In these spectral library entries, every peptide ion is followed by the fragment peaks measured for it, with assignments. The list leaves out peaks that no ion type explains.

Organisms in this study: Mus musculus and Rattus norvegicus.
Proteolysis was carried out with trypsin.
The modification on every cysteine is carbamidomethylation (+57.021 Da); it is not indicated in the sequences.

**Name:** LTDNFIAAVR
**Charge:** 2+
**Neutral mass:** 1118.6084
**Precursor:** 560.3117
mass/charge	rel_int	Ion
120.0813	41	Imm-F
158.0917	11	y1-NH3
175.1192	38	y1
187.1441	58	a2
197.1290	18	b2-H2O
199.0699	8	int TD-H2O
215.1405	35	b2
217.0823	13	int TD
230.0762	13	int DN
274.1877	6	y2
312.1558	12	b3-H2O
331.1238	13	int TDN
345.2242	19	y3
403.2326	7	int FIAA
416.2620	84	y4
427.1812	8	b4-NH3
529.3456	95	y5
574.2506	13	b5-NH3
591.2747	9	b5
676.4180	40	y6
790.4551	49	y7
888.4597	13	y8-NH3
905.4841	100	y8
1006.5312	40	y9
Match confidence: 0.99

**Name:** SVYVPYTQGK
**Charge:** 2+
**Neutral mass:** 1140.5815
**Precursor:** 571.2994
mass/charge	rel_int	Ion
129.1023	18	y1-H2O
130.0856	5	y1-NH3
136.0757	96	Imm-Y
147.1123	15	y1
159.1129	75	a2
169.0977	24	b2-H2O
169.1340	19	int VP-CO
187.1081	57	b2
197.1286	13	int VP
233.1290	7	int PY-CO
235.1441	31	int VY-CO
261.1235	6	int PY
263.1406	7	int VY
314.1813	6	y3-H2O
332.1943	12	y3
347.1825	30	y6^2
350.1706	39	b3
362.1713	7	int PYT
433.2411	31	y4
490.2338	13	int PYTQ
596.3049	7	y5
675.3419	9	y6-H2O
693.3575	100	y6
792.4212	12	y7
Match confidence: 0.99